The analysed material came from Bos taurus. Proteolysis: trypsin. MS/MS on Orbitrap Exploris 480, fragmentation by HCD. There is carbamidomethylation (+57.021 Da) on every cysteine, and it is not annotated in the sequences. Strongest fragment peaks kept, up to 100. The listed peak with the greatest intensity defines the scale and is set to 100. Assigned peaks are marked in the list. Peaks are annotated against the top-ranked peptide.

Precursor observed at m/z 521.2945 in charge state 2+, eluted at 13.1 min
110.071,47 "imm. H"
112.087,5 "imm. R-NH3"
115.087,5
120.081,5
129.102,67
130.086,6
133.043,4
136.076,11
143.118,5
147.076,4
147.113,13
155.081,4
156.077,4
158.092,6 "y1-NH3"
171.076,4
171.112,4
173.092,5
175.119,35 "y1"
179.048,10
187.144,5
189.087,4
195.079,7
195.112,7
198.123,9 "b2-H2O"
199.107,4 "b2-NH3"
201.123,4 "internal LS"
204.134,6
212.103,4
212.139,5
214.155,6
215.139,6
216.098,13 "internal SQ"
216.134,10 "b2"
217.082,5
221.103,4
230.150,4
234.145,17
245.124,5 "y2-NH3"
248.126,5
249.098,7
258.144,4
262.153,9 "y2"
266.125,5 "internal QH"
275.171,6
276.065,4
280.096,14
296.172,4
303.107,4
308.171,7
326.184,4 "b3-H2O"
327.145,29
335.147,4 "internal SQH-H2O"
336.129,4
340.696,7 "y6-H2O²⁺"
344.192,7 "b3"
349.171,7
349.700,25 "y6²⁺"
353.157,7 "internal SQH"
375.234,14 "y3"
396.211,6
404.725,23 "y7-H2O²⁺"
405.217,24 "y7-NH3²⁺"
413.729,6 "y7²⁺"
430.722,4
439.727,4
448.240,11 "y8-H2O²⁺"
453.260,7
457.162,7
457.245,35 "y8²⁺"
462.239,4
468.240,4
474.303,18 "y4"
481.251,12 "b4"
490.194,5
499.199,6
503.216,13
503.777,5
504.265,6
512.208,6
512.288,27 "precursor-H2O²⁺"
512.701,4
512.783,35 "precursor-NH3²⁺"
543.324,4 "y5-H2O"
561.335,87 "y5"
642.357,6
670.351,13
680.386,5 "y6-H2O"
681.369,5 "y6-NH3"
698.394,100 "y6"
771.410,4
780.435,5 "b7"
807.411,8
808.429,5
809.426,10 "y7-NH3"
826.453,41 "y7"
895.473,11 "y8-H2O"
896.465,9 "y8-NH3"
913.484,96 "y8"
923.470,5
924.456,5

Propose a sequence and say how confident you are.
KSQHSVLSR
Match probability: 0.99